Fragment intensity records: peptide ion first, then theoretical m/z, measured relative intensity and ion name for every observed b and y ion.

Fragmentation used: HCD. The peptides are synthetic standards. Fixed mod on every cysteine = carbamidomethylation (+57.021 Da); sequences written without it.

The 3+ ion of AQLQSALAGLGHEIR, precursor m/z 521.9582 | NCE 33
{175.119, 16} = y1; {200.103, 100} = b2; {288.203, 15} = y2; {313.187, 20} = b3; {391.219, 15} = y7++;
{417.246, 13} = y3; {426.738, 17} = y8++; {483.280, 14} = y9++; {554.305, 18} = y4; {562.315, 36} = y11++;
{611.326, 42} = y5; {626.344, 31} = y12++; {682.886, 29} = y13++; {781.432, 61} = y7; {852.469, 60} = y8;
{965.553, 29} = y9; {1036.590, 13} = y10; {1123.622, 21} = y11

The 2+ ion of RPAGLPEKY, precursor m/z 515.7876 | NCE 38
{182.081, 7} = y1; {248.156, 1} = b5++; {254.161, 2} = b2; {296.682, 3} = b6++; {310.176, 21} = y2;
{325.198, 2} = b3; {382.220, 18} = b4; {425.251, 1} = b8++; {439.219, 1} = y3; {495.304, 100} = b5;
{536.271, 4} = y4; {592.357, 5} = b6; {721.399, 88} = b7; {849.494, 9} = b8

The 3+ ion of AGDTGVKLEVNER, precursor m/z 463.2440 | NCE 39
{129.066, 29} = b2; {175.119, 65} = y1; {244.093, 18} = b3; {304.162, 11} = y2; {418.204, 23} = y3;
{444.251, 14} = y7++; {493.785, 2} = y8++; {517.273, 45} = y4; {522.296, 4} = y9++; {572.820, 2} = y10++;
{646.315, 66} = y5; {658.844, 2} = y12++; {759.400, 100} = y6; {871.452, 3} = b9; {887.495, 58} = y7;
{986.563, 8} = y8; {1043.584, 7} = y9

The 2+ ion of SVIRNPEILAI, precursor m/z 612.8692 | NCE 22
{132.102, 10} = y1; {187.108, 5} = b2; {203.139, 46} = y2; {316.223, 15} = y3; {398.719, 11} = b7++;
{429.307, 2} = y4; {455.261, 67} = b8++; {456.293, 3} = b4; {511.803, 100} = b9++; {547.322, 76} = b10++;
{570.336, 6} = b5; {655.403, 2} = y6; {796.431, 29} = b7; {909.515, 92} = b8; {925.547, 2} = y8;
{1022.599, 63} = b9; {1038.631, 4} = y9; {1093.636, 17} = b10

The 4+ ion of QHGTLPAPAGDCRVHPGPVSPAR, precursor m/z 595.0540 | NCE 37
{175.119, 15} = y1; {266.125, 9} = b2; {313.685, 32} = y6++; {317.669, 5} = b6++; {323.146, 2} = b3;
{342.195, 3} = y7++; {343.209, 10} = y3; {390.722, 36} = y8++; {424.194, 4} = b4; {430.241, 36} = y4;
{444.903, 4} = y12+++; {529.309, 14} = y5; {537.278, 22} = b5; {558.283, 39} = y16+++; {581.962, 5} = y17+++;
{586.836, 2} = y11++; {614.313, 3} = y18+++; {626.362, 45} = y6; {666.851, 63} = y12++; {683.383, 50} = y7;
{705.368, 9} = b7; {724.365, 5} = y13++; {750.383, 2} = y22+++; {752.875, 29} = y14++; {780.436, 37} = y8;
{788.394, 41} = y15++; {799.386, 2} = b15++; {836.920, 100} = y16++; {872.439, 21} = y17++; {873.458, 9} = b9;
{917.495, 5} = y9; {920.965, 25} = y18++; {1016.564, 3} = y10

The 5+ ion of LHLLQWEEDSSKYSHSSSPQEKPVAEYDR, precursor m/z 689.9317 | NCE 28
{175.119, 25} = y1; {251.150, 82} = b2; {364.234, 42} = b3; {396.232, 4} = b6++; {425.209, 28} = y7++;
{444.558, 5} = y11+++; {453.209, 8} = y3; {460.753, 4} = b7++; {477.318, 12} = b4; {489.256, 8} = y8++;
{553.777, 3} = y9++; {577.276, 6} = y15+++; {582.252, 7} = y4; {605.377, 38} = b5; {653.289, 42} = y5;
{666.333, 23} = y11++; {709.849, 8} = y12++; {732.350, 9} = y19+++; {752.357, 14} = y6; {753.365, 17} = y13++;
{761.361, 16} = y20+++; {780.701, 4} = b20+++; {791.456, 18} = b6; {796.881, 18} = y14++; {815.399, 5} = b13++;
{842.717, 26} = y22+++; {849.410, 100} = y7; {865.411, 10} = y15++; {866.414, 6} = b22+++; {885.732, 15} = y23+++;
{908.927, 7} = y16++; {920.499, 7} = b7; {927.444, 4} = b15++; {947.758, 11} = y24+++; {977.505, 11} = y8;
{990.444, 9} = y25+++; {990.458, 9} = y17++; {1106.548, 5} = y9

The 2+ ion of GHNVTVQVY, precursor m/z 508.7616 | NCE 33
{182.081, 100} = y1; {195.088, 19} = b2; {255.127, 4} = b5++; {281.150, 39} = y2; {304.661, 9} = b6++;
{309.131, 33} = b3; {368.690, 6} = b7++; {408.199, 44} = b4; {409.208, 7} = y3; {418.225, 2} = b8++;
{480.251, 1} = y8++; {509.247, 51} = b5; {608.315, 60} = b6; {609.324, 14} = y5; {708.393, 10} = y6;
{736.374, 78} = b7; {835.442, 11} = b8

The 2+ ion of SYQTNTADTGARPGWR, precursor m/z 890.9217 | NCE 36
{175.119, 36} = y1; {251.103, 12} = b2; {379.161, 12} = b3; {450.744, 100} = y8++; {480.209, 4} = b4;
{515.273, 53} = y4; {651.321, 5} = y12++; {701.845, 5} = y13++; {765.874, 13} = y14++; {900.480, 20} = y8;
{1015.507, 3} = y9; {1266.571, 15} = b12

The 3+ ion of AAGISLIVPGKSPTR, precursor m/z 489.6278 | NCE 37
{143.081, 17} = b2; {175.119, 3} = y1; {200.103, 13} = b3; {276.167, 1} = y2; {294.677, 1} = y5++;
{313.187, 2} = b4; {323.188, 1} = y6++; {371.714, 29} = y7++; {373.219, 5} = y3; {400.219, 1} = b5;
{421.248, 5} = y8++; {460.251, 7} = y4; {477.790, 1} = y9++; {513.303, 1} = b6; {534.332, 1} = y10++;
{577.848, 2} = y11++; {588.346, 3} = y5; {645.368, 11} = y6; {662.901, 1} = y13++; {742.421, 100} = y7;
{841.489, 21} = y8; {954.573, 11} = y9; {1067.657, 2} = y10; {1154.689, 3} = y11

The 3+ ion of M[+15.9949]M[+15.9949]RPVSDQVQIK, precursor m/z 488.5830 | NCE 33
{147.113, 84} = y1; {226.093, 22} = b3++; {244.166, 5} = y4++; {260.197, 64} = y2; {274.620, 6} = b4++;
{295.078, 9} = b2; {308.195, 3} = y5++; {324.154, 18} = b5++; {365.708, 3} = y6++; {367.670, 14} = b6++;
{388.255, 51} = y3; {409.224, 4} = y7++; {425.183, 12} = b7++; {451.179, 26} = b3; {487.324, 100} = y4;
{489.213, 28} = b8++; {507.285, 8} = y9++; {585.336, 61} = y10++; {602.776, 2} = b10++; {615.382, 66} = y5;
{647.300, 23} = b5; {658.853, 28} = y11++; {730.409, 56} = y6; {734.332, 13} = b6; {817.441, 83} = y7;
{849.359, 12} = b7; {916.510, 7} = y8; {977.418, 13} = b8; {1013.563, 6} = y9; {1076.486, 7} = b9;
{1204.545, 2} = b10